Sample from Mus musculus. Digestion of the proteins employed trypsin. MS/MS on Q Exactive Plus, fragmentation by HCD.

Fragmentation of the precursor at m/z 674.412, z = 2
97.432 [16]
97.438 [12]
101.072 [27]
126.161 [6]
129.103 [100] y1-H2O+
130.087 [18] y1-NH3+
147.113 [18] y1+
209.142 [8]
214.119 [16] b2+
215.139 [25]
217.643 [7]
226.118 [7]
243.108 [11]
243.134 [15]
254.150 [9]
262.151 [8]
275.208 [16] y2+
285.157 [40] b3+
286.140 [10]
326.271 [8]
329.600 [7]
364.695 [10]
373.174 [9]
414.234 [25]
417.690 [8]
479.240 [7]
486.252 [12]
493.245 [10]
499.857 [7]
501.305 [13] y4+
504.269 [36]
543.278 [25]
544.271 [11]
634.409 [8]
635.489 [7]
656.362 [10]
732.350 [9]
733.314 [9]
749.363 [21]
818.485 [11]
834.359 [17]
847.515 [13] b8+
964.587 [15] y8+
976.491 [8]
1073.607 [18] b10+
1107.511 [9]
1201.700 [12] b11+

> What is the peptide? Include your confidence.
VNAVPRPIPEKK
How sure: firm, 99%